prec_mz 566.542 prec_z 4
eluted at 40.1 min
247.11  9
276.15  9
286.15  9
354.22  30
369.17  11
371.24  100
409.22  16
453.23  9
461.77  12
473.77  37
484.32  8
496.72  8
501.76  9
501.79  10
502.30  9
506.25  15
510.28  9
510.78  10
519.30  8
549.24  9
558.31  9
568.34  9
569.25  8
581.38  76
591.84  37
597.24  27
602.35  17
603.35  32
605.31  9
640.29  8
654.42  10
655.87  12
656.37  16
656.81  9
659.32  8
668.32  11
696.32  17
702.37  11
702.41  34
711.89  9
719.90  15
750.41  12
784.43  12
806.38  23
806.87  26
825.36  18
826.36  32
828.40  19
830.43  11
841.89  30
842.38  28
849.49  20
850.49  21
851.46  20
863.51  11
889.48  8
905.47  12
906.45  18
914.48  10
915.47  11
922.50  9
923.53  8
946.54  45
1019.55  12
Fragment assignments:
354.22  y3-NH3
371.24  y3
484.32  y4
501.79  y9-NH3++
549.24  int EQQY
569.25  a5
581.38  y5
591.84  y10++
597.24  b5
655.87  y11++
656.37  y11++ M+1
668.32  a6
696.32  b6
719.90  y12++
784.43  y13++
806.38  b13++
825.36  b7
841.89  b14++
863.51  y8
905.47  y15-NH3++
ID: ALDHC(cam)VEQQYRPNAPIPVR, 50% or ALDHC(cam)VEQQYRPNAPLPVR, 50%
Measured neutral mass: 2262.139 Da

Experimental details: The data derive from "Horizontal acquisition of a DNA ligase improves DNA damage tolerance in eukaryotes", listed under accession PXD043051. The analysed material came from Adineta vaga. The protease here was trypsin. Recorded on timsTOF Pro.